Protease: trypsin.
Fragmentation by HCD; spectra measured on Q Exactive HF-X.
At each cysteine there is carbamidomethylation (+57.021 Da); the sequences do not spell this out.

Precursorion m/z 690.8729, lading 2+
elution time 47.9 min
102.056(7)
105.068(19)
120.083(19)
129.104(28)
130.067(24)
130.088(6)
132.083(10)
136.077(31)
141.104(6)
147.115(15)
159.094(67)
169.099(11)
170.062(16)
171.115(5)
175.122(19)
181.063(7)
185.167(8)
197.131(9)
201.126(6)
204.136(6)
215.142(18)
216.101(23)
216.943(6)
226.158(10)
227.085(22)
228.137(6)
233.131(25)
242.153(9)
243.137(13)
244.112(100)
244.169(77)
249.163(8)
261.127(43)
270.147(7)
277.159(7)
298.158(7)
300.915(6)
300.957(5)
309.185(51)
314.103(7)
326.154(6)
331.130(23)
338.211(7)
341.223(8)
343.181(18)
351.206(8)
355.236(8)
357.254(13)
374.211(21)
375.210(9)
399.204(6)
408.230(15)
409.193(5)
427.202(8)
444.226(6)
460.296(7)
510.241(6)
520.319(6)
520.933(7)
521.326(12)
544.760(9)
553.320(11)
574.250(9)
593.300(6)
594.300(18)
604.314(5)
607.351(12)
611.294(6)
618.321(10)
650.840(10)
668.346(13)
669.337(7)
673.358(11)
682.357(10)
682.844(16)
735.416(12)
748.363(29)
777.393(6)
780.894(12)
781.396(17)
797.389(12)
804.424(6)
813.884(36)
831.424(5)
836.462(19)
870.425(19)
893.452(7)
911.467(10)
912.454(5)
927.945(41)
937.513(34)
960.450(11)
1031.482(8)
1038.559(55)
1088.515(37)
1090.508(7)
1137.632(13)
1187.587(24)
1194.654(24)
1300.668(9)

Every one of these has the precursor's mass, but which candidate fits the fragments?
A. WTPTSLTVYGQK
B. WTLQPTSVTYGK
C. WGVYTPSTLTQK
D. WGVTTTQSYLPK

(D)
Match counts for b and y ions: 2 for A, 3 for B, 6 for C and 14 for D.

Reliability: 0.99
Ions assigned: 129.10: y(1)-H2O, 130.09: y(1)-NH3, 136.08: immonium Y, 147.12: y(1), 159.09: immonium W, 226.16: y(2)-H2O, 244.11: b(2), 244.17: y(2), 343.18: b(3), 357.25: y(3), 374.21: internal YLP, 444.23: b(4), 520.32: y(4), 607.35: y(5), 682.36: prec-NH3^2, 735.42: y(6), 836.46: y(7), 937.51: y(8), 1038.56: y(9), 1137.63: y(10), 1194.65: y(11)
Probable second peptide in the scan: ELIKNEDSPATPYIVGAYEDSYKR, 4+, precursor 690.35. Ions: 175.12: y(1), 243.14: b(2), 553.32: y(4), 668.35: y(5), 797.39: y(6), 960.45: y(7), 1088.52: y(9), 1187.59: y(10), 1300.67: y(11)